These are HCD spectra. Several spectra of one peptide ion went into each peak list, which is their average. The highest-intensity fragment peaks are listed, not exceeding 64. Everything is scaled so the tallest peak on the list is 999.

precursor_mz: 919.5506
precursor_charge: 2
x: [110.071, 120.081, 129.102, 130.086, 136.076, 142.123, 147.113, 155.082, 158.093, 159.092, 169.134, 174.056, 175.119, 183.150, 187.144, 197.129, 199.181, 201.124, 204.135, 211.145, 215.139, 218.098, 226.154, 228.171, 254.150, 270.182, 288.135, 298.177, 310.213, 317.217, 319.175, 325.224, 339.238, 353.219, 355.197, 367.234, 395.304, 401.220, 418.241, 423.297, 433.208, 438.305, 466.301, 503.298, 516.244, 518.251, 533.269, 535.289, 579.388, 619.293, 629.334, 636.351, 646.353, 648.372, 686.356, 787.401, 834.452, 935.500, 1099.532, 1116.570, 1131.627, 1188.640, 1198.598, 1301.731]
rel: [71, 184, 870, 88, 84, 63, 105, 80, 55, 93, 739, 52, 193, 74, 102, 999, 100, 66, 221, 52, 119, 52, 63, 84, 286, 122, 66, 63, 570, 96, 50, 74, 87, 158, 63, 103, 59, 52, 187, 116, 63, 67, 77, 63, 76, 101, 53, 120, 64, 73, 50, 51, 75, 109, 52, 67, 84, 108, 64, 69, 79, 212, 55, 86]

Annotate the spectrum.
147.11 → y1 +K
204.14 → y2 +G
317.22 → y3 +L
535.29 → y4 +W[Dioxidation]
648.37 → y5 +L
834.45 → y6 +W
935.50 → y7 +T
1131.63 → y9 +PV
1188.64 → y10 +G
1301.73 → y11 +L
228.17 → b2 +VK
325.22 → b3 +P
129.10 → y1-H2O
130.09 → y1-NH3
211.15 → b2-NH3
159.09 → W immonium

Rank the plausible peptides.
{"VKPVLLGPVTWLW[Dioxidation]LGK": "probable"}